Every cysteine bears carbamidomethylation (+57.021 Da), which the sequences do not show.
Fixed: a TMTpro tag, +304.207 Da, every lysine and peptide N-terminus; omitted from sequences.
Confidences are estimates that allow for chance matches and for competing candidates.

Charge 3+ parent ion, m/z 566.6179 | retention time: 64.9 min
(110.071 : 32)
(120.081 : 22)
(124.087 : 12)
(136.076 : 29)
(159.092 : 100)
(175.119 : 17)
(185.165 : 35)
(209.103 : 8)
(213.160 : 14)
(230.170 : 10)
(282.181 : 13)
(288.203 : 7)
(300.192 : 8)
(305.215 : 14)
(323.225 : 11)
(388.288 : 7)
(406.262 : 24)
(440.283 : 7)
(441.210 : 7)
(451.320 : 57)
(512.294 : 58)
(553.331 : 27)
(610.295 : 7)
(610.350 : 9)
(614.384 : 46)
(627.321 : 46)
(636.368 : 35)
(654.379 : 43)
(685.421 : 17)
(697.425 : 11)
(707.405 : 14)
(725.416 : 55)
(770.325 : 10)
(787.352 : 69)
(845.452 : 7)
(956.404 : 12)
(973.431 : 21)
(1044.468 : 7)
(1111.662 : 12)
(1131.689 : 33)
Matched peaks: imm. H 110.071, imm. F 120.081, imm. W 159.092, y1 175.119, y2 288.203, cleaved tag 305.215, b1 406.262, y4 512.294, b2 553.331, y5-NH3 610.295, y5 627.321, b3-H2O 636.368, b3 654.379, a4 697.425, b4-H2O 707.405, b4 725.416, y6-NH3 770.325, y6 787.352, y7-NH3 956.404, y7 973.431, y8 1044.468
Ranked matches:
#1 TFTAWCN[Deamidated]SHLR (0.99)
Chemical formula: C69[13C]7H113N19[15N]2O21S
Precursor error: +0.1 ppm
Cleavages seen: 9 of 10
Stretches of unproven order: S8-H9

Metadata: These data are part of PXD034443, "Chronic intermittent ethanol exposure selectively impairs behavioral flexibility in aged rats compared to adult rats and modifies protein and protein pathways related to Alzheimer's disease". The sample material stems from Rattus norvegicus. Recorded for this sample: material: hippocampus; time: young adult (8 weeks old at start); tmt mix: ethanol gavage and water gavage rats; fraction: 7. Cleavage enzyme: trypsin. What were the spectra measured on? Q Exactive HF.